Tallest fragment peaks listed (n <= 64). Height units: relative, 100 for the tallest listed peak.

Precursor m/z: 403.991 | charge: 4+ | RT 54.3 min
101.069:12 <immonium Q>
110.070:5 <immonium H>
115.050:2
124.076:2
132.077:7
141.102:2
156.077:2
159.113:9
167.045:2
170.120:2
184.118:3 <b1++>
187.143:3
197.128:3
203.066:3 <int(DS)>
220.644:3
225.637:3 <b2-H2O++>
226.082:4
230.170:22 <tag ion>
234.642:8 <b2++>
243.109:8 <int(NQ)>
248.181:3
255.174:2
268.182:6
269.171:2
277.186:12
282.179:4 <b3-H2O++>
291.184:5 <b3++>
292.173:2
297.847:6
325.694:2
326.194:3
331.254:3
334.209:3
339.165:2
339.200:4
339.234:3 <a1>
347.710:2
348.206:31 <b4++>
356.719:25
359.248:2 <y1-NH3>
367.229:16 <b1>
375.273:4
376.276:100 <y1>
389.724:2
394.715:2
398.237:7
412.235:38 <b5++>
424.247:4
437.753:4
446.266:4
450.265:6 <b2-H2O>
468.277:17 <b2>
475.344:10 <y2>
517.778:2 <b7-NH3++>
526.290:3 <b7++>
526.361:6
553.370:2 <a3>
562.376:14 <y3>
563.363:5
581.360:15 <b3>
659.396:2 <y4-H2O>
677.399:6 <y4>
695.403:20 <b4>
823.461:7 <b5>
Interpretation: (tmt)-HTLNQIDSVK(tmt) - almost certain, 99%
Mods: a TMT 6/10/11-plex tag on the N-terminus and a TMT 6/10/11-plex tag on K10 | Theoretical neutral mass: 1611.9350 Da | Bond coverage: 9 of 9 | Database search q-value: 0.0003 | Protein: Alpha-2-HS-glycoprotein (AHSG, P12763) | Residues: 58-67 | Organism: Bos taurus | Observed mass: 1611.935 Da | Residues whose order the peaks leave open: none

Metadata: Source species: Bos taurus. Sample details: material: serum; time: 12-24 h after calving; mixed groups: retained placenta and physiologic puerperium samples plus pooled internal standard. The digestion used trypsin. Data acquired on Q Exactive.